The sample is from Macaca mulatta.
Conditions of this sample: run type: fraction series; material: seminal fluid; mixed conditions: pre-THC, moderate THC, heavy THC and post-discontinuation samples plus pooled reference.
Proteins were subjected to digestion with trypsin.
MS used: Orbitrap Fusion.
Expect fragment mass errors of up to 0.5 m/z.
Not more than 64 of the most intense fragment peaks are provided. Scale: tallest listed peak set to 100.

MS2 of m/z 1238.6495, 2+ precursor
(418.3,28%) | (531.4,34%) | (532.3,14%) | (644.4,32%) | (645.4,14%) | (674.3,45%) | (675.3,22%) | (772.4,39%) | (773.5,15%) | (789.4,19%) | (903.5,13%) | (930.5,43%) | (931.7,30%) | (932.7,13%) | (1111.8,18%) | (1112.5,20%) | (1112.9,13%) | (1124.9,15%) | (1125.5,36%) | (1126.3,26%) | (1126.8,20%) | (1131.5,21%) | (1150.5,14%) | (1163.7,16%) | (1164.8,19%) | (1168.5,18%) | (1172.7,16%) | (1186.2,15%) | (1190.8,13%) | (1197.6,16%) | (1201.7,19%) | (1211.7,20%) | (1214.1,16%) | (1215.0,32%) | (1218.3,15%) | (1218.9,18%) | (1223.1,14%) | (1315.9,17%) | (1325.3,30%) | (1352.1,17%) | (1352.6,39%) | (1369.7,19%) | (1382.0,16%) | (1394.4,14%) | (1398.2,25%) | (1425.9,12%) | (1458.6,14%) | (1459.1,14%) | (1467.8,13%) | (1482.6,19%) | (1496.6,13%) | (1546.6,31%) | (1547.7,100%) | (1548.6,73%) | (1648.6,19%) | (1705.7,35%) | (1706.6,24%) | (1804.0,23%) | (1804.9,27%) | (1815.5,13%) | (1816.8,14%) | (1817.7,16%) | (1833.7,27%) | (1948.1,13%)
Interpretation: (+304.21)-ILLQGTPVAQ(+0.98)MTEDAIDAER
P(correct): 90%
Other contenders: (+304.21)-ILLQGTPVAQMTEDAIDAER at M+1, 5%
The extra dalton could be deamidation or an isotope peak.
Modified residues: a TMTpro tag on the N-terminus and deamidation on Q10; Elemental formula: C100[13C]7H179N25[15N]2O37S; Matched intensity: 28%; Bonds covered: 10 of 19; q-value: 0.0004; Precursor neutral mass: 2475.284 Da; Stretches of unproven order: G5-T6, P7-V8, M11-E13, A15-R20
Labelled peaks for the leading candidate:
ion	m/z
b1	418.3
b2	531.4
b2+i	532.3
b3	644.4
b3+i	645.4
y6	674.3
y6+i	675.3
b4	772.4
b4+i	773.5
y7	789.4
b6	930.5
b6+i	931.7
b8	1126.8
y10	1150.5
b9	1197.6
y14	1546.6